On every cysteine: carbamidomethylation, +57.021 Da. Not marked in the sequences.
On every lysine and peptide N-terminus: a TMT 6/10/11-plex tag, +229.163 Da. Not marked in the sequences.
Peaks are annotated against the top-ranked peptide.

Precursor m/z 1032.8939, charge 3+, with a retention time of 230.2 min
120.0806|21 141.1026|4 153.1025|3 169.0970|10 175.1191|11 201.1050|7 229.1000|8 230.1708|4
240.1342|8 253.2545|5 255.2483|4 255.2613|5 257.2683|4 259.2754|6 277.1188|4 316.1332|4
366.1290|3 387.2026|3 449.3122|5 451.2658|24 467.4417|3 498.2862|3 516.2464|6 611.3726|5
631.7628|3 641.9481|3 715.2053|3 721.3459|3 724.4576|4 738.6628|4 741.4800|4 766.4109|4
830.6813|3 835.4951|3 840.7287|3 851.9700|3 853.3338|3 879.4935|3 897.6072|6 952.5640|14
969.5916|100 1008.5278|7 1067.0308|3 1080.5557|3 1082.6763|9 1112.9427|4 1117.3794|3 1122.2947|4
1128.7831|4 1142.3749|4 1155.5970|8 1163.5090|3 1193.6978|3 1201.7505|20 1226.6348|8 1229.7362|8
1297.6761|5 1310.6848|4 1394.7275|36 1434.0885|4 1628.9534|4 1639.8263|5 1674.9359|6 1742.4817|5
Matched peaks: 120.0806 immonium F; 141.1026 int PA-CO; 169.0970 int PA; 175.1191 y_1; 201.1050 int PM-CO; 229.1000 int PM; 230.1708 cleaved tag; 240.1342 int PAA; 277.1188 int FE; 316.1332 int PMS; 366.1290 int SDY; 387.2026 int PAAF; 451.2658 y_3; 498.2862 b_2-NH3; 516.2464 int PAAFE; 611.3726 b_3-NH3; 724.4576 b_4-NH3; 741.4800 b_4; 766.4109 y_6; 851.9700 b_13++; 879.4935 y_7; 952.5640 b_6-NH3; 969.5916 b_6; 1008.5278 y_8; 1082.6763 b_7; 1155.5970 y_9; 1201.7505 a_8; 1226.6348 y_10; 1229.7362 b_8; 1297.6761 y_11; 1394.7275 y_12; 1639.8263 y_15
Peptide: REILLDIFPMSGTPAAFEILSDYIR, very strong, 99%
Molecular formula: C140[13C]4H227N32[15N]O40S
Calculated mass: 3095.6568 Da
Precursor error: +1.0 ppm
Backbone bonds with an ion: 14 of 24
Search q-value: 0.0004
Source protein: Vitellogenin (MGAL_10B083961, A0A8B6F3S5)
Organism: Mytilus galloprovincialis
Measured neutral mass: 3095.660 Da

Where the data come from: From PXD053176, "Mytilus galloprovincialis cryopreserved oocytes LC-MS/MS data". Organism: Mytilus galloprovincialis. The protease used was trypsin. Measured on LTQ Orbitrap Elite.